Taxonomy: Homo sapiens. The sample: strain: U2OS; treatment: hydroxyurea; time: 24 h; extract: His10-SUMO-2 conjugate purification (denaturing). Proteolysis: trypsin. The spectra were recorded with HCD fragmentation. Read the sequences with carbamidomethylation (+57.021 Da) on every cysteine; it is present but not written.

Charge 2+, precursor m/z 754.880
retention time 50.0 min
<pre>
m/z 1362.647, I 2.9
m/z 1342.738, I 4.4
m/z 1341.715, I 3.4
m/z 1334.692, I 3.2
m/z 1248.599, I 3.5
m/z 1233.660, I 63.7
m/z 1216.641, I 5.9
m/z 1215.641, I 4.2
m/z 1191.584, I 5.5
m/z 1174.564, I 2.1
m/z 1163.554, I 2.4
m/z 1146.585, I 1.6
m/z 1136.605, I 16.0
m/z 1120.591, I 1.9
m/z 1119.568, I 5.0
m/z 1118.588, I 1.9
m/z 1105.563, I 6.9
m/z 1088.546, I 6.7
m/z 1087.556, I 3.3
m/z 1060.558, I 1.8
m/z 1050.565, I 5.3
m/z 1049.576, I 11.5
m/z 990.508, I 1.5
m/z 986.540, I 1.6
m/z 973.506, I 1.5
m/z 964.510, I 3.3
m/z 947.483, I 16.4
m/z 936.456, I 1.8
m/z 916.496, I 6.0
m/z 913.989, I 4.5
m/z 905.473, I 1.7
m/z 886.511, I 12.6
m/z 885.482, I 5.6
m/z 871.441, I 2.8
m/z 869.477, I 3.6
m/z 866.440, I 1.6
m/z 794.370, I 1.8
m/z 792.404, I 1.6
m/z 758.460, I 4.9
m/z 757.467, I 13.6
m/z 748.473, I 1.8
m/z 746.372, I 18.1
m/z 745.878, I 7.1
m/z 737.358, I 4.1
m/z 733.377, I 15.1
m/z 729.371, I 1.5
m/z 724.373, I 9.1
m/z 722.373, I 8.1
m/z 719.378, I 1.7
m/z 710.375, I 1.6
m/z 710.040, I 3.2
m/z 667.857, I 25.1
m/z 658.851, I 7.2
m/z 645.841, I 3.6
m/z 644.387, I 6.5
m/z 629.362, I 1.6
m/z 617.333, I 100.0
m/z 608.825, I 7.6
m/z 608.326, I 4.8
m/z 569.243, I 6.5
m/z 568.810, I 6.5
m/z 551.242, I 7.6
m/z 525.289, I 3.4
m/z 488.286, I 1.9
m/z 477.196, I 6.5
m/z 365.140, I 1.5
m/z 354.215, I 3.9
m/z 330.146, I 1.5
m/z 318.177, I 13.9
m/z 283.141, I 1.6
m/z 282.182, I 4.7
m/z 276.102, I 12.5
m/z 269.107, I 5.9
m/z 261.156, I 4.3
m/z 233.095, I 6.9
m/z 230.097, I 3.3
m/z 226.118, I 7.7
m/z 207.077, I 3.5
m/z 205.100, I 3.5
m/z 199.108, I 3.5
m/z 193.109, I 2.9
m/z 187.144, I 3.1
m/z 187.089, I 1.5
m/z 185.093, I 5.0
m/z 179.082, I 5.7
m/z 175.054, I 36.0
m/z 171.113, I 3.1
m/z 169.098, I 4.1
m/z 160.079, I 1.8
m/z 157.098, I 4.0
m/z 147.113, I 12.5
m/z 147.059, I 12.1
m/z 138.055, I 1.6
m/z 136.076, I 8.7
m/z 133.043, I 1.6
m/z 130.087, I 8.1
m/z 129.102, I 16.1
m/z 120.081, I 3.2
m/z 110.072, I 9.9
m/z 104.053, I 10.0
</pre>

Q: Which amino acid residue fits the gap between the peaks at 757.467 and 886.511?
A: The residue matching the gap of 129.044 is glutamate (E), residue mass 129.043.

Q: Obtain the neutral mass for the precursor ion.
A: From (m/z − 1.00728) × 2 we get 1507.745 Da.

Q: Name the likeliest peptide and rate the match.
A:
#1 [Carbamyl]-MTPSYEIRAVGNK 99%

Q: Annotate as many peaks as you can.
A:
147.11  y1
261.16  y2
318.18  y3
488.29  y5
644.39  y6
757.47  y7
886.51  y8
1049.58  y9
525.29  y9++
1136.61  y10
568.81  y10++
1233.66  y11
617.33  y11++
667.86  y12++
175.05  b1
276.10  b2
1191.58  b10
1248.60  b11
1362.65  b12
129.10  y1-H2O
130.09  y1-NH3
869.48  y8-NH3
1118.59  y10-H2O
1215.64  y11-H2O
1216.64  y11-NH3
608.33  y11-H2O++
608.83  y11-NH3++
658.85  y12-H2O++
1174.56  b10-NH3
147.06  a1
745.88  parent-H2O++
746.37  parent-NH3++
157.10  int(VG)
171.11  int(AV)
185.09  int(PS)
199.11  int(TP)
477.20  int(PSYE)
104.05  immonium M
136.08  immonium Y

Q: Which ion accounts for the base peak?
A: At m/z 617.333: y11++, corresponding to the last 11 residues (PSYEIRAVGNK), charge 2+.

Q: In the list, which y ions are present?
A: y1, y2, y3, y5, y6, y7, y8, y9, y10, y11 and y12.

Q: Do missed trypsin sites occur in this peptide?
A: The peptide has 1, after R8.

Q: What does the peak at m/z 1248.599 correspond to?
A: The signal at m/z 1248.599 is annotated b11: the first 11 residues (MTPSYEIRAVG), charge 1+.